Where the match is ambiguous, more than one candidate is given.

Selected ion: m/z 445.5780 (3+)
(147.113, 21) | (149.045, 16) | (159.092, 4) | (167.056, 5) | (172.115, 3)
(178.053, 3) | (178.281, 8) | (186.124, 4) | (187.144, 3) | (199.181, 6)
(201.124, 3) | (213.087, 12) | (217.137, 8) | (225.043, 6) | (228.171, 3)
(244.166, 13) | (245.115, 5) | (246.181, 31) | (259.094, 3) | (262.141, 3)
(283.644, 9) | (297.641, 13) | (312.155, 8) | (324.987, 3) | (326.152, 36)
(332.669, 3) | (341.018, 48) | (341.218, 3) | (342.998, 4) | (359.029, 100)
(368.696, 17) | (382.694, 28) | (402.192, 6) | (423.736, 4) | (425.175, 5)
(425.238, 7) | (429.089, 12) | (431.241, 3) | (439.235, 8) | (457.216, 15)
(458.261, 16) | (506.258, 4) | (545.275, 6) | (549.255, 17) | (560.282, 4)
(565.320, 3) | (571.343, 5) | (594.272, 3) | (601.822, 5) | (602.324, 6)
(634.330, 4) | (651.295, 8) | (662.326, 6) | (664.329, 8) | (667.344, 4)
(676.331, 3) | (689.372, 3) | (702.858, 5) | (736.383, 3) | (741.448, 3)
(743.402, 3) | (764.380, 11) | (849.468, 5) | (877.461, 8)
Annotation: 147.113: y1 +K, 246.181: y2 +V, 458.261: y4 +PD, 571.343: y5 +I, 741.448: y7 +GL, 457.216: b4, 594.272: b5 +H, 297.641: b5(2+), 651.295: b6 +G, 326.152: b6(2+), 764.380: b7 +L, 382.694: b7(2+), 877.461: b8 +I, 439.235: b8(2+), 545.275: b10(2+) +PD, 228.171: y2-H2O, 431.241: y8-NH3(2+), 602.324: y11-NH3(2+), 736.383: a7, 849.468: a8, 312.155: int PDV, 425.238: int IPDV
Ranking:
- (carb)-ARADHGLIPDVK - low
Measured neutral mass: 1333.712 Da

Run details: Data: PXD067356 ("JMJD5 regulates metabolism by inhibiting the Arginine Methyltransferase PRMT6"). Species in the dataset: Homo sapiens and Mus musculus. The study asks how the dioxygenase JMJD5 acts on its targets and identifies arginine hydroxylation of ISY1, which then inhibits PRMT6. These runs analyse ISY1 in the presence of wild-type or catalytically dead JMJD5, in triplicate, presumably to detect the JMJD5-dependent hydroxylation. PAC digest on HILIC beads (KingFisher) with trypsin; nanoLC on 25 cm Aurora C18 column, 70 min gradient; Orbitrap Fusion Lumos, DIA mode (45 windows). Experimental condition: genotype: JMJD5 wild type. Peptides were generated by digestion with trypsin. The mass spectrometer used was Orbitrap Fusion Lumos, with HCD as the fragmentation method.